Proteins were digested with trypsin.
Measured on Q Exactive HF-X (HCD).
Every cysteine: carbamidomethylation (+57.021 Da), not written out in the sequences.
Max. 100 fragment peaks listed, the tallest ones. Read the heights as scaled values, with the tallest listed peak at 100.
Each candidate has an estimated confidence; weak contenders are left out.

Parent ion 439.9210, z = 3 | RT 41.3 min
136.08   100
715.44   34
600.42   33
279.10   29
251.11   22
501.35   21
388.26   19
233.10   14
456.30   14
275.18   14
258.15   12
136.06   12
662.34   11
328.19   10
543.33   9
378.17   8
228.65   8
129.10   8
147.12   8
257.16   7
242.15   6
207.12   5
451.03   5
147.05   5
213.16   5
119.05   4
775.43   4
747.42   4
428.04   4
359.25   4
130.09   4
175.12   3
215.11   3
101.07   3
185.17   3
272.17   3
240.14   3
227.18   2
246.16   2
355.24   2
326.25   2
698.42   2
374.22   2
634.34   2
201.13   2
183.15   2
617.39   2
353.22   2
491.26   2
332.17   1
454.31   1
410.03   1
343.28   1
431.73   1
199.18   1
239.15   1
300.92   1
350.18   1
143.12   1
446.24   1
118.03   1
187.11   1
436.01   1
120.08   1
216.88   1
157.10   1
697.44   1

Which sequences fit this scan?
YRDIGGISPLAR
Confidence in the match: firm
Lower-ranked matches: none

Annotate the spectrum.
175.12 [y1], 246.16 [y2], 359.25 [y3], 456.30 [y4], 228.65 [y4++], 543.33 [y5], 272.17 [y5++], 662.34 [b6], 775.43 [b7], 431.73 [b8++], 634.34 [a6], 747.42 [a7], 240.14 [int GIS-H2O], 258.15 [int GIS], 136.08 [immonium Y]
Probable second peptide in the scan: YDVLLQK (2+, m/z 439.76): 147.12 [y1], 275.18 [y2], 279.10 [b2], 378.17 [b3], 388.26 [y3], 491.26 [b4], 501.35 [y4], 600.42 [y5], 715.44 [y6]